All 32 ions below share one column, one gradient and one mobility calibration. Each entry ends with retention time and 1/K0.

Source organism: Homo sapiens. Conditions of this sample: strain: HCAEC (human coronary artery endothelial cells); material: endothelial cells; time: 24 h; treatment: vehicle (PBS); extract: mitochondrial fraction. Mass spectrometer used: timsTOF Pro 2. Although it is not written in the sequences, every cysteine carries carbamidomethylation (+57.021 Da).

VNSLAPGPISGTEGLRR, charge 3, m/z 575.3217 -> 1/K0 0.922, RT 22.5 min
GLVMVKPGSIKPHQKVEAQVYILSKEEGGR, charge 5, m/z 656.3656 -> 1/K0 0.951, RT 27.4 min
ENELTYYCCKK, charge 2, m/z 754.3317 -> 1/K0 0.985, RT 12.7 min
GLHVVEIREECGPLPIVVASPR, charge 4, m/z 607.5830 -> 1/K0 0.898, RT 39.0 min
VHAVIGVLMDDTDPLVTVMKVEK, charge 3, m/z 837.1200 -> 1/K0 1.048, RT 47.8 min
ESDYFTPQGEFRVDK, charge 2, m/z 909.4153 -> 1/K0 1.067, RT 27.4 min
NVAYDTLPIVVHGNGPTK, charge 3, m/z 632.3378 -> 1/K0 0.915, RT 30.5 min
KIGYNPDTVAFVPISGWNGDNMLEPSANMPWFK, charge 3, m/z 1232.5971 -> 1/K0 1.117, RT 51.7 min
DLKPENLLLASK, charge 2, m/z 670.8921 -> 1/K0 0.970, RT 31.9 min
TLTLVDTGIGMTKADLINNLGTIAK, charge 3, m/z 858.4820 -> 1/K0 1.001, RT 48.9 min
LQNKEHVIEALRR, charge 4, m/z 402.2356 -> 1/K0 0.749, RT 11.1 min
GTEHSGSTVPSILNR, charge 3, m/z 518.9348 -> 1/K0 0.807, RT 18.0 min
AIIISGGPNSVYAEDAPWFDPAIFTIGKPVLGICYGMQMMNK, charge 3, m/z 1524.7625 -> 1/K0 1.358, RT 53.4 min
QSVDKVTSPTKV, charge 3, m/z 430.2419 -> 1/K0 0.760, RT 11.0 min
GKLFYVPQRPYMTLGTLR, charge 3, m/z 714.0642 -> 1/K0 0.891, RT 36.9 min
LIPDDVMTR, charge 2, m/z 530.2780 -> 1/K0 0.860, RT 24.5 min
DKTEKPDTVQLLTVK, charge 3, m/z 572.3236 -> 1/K0 0.827, RT 21.6 min
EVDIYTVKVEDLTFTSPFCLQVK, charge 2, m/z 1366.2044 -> 1/K0 1.370, RT 50.8 min
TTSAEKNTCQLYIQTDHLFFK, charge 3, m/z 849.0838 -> 1/K0 1.067, RT 35.4 min
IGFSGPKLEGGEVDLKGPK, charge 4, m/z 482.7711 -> 1/K0 0.831, RT 27.6 min
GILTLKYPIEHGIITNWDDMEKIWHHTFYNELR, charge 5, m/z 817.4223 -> 1/K0 1.040, RT 50.2 min
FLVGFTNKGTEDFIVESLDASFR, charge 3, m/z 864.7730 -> 1/K0 1.129, RT 51.4 min
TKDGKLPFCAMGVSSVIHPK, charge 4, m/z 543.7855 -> 1/K0 0.869, RT 29.2 min
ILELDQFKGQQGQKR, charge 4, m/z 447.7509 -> 1/K0 0.781, RT 18.8 min
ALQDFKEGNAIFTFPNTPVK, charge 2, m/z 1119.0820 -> 1/K0 1.256, RT 41.8 min
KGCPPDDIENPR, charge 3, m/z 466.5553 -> 1/K0 0.748, RT 9.7 min
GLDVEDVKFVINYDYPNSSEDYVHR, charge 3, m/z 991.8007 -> 1/K0 1.052, RT 42.5 min
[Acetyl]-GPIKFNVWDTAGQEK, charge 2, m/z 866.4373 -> 1/K0 1.078, RT 40.3 min
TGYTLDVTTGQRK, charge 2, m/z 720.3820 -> 1/K0 0.993, RT 15.3 min
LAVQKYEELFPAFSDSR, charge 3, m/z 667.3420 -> 1/K0 0.889, RT 41.7 min
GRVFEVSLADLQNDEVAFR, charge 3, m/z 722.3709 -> 1/K0 0.877, RT 43.8 min
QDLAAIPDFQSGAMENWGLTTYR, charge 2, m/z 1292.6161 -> 1/K0 1.295, RT 49.3 min